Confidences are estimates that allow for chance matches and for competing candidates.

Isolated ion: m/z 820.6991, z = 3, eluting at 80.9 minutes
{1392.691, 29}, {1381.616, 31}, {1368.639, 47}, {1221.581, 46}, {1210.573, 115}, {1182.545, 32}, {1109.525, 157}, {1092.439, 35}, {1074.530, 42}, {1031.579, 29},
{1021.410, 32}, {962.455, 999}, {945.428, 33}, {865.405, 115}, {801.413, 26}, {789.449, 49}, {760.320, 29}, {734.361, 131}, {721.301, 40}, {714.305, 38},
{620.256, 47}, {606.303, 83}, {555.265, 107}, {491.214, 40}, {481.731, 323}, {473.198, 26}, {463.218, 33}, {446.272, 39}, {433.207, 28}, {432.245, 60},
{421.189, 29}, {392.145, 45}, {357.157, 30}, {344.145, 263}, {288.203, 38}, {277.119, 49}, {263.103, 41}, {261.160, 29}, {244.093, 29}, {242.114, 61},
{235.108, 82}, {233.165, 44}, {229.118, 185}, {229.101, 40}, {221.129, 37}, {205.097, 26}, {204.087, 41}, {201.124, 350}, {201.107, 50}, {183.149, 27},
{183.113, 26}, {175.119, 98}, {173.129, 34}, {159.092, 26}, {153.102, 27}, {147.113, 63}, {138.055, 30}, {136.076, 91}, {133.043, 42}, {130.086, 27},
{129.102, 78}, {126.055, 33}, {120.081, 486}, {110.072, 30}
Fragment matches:
- 120.081: Imm-F
- 133.043: Imm-C(cam)
- 175.119: y1
- 201.107: internal PM-CO
- 201.124: a2
- 229.101: internal PM
- 229.118: b2
- 235.108: internal DF-CO
- 244.093: internal GDA
- 263.103: internal DF
- 277.119: internal FE
- 288.203: y2
- 344.145: b3
- 357.157: internal PMQ
- 392.145: internal DFE
- 433.207: y7++
- 446.272: y4
- 463.218: a4
- 473.198: b4-H2O
- 481.731: y8++
- 491.214: b4
- 555.265: y9++
- 606.303: y5
- 620.256: b5
- 721.301: b6
- 734.361: y6
- 760.320: b7-H2O
- 865.405: y7
- 945.428: y8-NH3
- 962.455: y8
- 1021.410: b10
- 1092.439: b11
- 1109.525: y9
- 1210.573: y10
- 1368.639: y12
First choice: DLDFETGDAGASATFPMQC(+57.02)SALR (secure)
Elemental formula: C103H158N28O38S2; Theoretical neutral mass: 2459.0733 Da; Explained intensity: 79%; Precursor neutral mass: 2459.075 Da; Stretches of unproven order: D1-L2, G7-G10, S12-A13, S20-A21

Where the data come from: The sample material stems from Homo sapiens. Sample details: material: bladder tissue; method: LC-MS/MS, Q Exactive HF. Frag. method: HCD.